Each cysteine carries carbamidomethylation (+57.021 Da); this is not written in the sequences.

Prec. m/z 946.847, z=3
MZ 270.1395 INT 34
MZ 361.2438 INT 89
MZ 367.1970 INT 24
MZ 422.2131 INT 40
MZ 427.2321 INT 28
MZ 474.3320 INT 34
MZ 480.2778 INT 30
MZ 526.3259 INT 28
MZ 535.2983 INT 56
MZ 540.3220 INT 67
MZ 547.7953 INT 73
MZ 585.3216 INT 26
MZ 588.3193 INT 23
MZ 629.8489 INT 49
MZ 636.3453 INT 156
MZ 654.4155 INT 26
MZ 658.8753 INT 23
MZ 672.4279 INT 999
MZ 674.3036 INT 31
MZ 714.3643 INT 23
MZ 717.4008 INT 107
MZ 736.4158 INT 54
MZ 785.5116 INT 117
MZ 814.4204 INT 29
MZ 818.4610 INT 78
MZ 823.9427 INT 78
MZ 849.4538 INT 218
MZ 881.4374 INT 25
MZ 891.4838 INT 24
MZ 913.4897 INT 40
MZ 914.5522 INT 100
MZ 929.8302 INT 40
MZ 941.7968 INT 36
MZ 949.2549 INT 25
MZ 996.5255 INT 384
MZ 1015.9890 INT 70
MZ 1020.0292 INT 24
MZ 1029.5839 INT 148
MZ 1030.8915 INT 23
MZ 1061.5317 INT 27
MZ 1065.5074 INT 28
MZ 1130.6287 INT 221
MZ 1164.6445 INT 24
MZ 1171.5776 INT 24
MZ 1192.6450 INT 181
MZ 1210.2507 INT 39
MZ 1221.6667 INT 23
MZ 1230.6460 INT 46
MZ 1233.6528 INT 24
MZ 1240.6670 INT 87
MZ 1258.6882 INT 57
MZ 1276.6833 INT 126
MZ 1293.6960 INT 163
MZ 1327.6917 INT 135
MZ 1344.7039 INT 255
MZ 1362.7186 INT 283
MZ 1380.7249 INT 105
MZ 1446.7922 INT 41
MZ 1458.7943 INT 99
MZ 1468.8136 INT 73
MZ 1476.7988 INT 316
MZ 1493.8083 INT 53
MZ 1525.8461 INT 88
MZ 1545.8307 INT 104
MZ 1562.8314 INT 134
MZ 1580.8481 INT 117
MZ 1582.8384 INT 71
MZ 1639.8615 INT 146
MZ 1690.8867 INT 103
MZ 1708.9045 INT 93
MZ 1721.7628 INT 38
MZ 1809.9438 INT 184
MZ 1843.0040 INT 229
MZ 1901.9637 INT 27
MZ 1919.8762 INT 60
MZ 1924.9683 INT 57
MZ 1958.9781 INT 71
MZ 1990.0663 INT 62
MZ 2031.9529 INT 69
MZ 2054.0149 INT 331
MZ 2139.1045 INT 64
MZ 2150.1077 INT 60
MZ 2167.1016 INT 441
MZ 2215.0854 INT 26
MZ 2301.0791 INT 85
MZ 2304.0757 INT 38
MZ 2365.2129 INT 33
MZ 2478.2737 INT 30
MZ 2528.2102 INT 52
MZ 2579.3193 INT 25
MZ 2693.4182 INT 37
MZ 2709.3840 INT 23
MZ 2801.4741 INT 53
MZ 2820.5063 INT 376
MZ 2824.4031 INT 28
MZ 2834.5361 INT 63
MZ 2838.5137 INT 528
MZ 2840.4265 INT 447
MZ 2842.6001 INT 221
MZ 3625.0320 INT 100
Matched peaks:
- 361.2438: y3
- 474.3320: y4
- 672.4279: y6
- 785.5116: y7
- 914.5522: y8
- 1029.5839: y9
- 1130.6287: y10
- 1258.6882: y11
- 629.8489: y11++
- 1458.7943: y13
- 1545.8307: y14
- 823.9427: y15++
- 1843.0040: y17
- 1990.0663: y18
- 422.2131: b4
- 535.2983: b5
- 636.3453: b6
- 849.4538: b8
- 996.5255: b9
- 1192.6450: b11
- 1293.6960: b12
- 1380.7249: b13
- 1493.8083: b14
- 1580.8481: b15
- 1708.9045: b16
- 1809.9438: b17
- 1924.9683: b18
- 2054.0149: b19
- 2167.1016: b20
- 2365.2129: b22
- 2478.2737: b23
- 2579.3193: b24
- 654.4155: y6-H2O
- 1240.6670: y11-H2O
- 1327.6917: y12-H2O
- 913.4897: y17-NH3++
- 717.4008: b7-H2O
- 588.3193: b11-NH3++
- 1476.7988: b14-NH3
- 1562.8314: b15-H2O
- 1690.8867: b16-H2O
- 1230.6460: b23-H2O++
- 1164.6445: a11
- 2139.1045: a20
- 2838.5137: prec
- 526.3259: int. PTLTI
- 585.3216: int. PVTSLS
Best hit: NHAVLTVNFPVTSLSQTDEIPTLTIK, secure
Theoretical neutral mass: 2837.5175 Da
Explained intensity: 63%
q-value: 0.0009
Species: Mus musculus
Observed mass: 2837.519 Da
Order taken from the database: N1-V4, V7-N8, P10-V11, P21-T22, I25-K26

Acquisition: Origin (species): Mus musculus. Sample conditions: treatment: proximity-dependent biotinylation of Lima1 interactors; extract: anti-biotin antibody enrichment of biotinylated peptides. Protein cleavage by trypsin. The instrument in this experiment was timsTOF Pro. Multiply charged fragments may be listed at their singly charged m/z, since the data were charge-deconvoluted.